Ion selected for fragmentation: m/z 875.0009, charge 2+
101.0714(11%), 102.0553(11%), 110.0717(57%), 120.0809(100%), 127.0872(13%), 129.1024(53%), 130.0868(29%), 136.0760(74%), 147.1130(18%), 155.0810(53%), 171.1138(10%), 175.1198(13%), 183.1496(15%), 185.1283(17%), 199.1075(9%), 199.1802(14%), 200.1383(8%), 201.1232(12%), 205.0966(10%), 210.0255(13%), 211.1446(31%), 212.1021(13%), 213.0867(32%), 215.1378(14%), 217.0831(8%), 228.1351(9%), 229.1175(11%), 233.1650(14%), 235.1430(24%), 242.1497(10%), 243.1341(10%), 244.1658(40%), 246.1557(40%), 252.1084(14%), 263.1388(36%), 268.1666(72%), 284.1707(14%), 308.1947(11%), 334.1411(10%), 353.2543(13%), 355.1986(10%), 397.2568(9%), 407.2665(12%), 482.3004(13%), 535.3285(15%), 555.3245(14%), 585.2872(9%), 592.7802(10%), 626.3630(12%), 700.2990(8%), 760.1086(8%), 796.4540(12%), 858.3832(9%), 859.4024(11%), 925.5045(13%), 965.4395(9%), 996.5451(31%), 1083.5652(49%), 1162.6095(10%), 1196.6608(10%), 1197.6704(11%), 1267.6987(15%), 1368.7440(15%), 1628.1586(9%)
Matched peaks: 268.17 is b3, 110.07 is imm H, 155.08 is b2, 129.10 is y1-18, 1083.57 is y11, 996.55 is y10, 130.09 is y1-17, 147.11 is y1, 535.33 is b6-18, 1368.74 is y14, 1267.70 is y13, 555.32 is y5, 284.17 is y2, 127.09 is a2, 482.30 is b5, 925.50 is y9, 626.36 is y6, 796.45 is y8, 102.06 is imm E, 1197.67 is y12 isotope, 242.15 is AVA internal, 1196.66 is y12, 397.26 is y3
Ranked matches:
#1 GPLLTALSAEAVASALHK: almost certain
Modifications: none
Formula: C78H133N21O24
Monoisotopic mass: 1747.9832 Da
Precursor mass error: +2.3 ppm
Intensity explained: 42%
Bonds covered: 14 of 17
Source protein: Centrosome-associated protein CEP250 (CEP250, Q9BV73)
Location: 1230-1247
Taxon: Homo sapiens

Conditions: Sample organism: Homo sapiens. Centrosomes purified from human material in two independent preparations; proteins analysed by nanoLC-MS/MS on a Q Exactive. Recorded for this sample: material: purified centrosomes; extract: centrosome fraction; method: nanoLC-MS/MS, Q Exactive. The peptides come from proteins digested with trypsin. For these spectra the fragmentation method was HCD.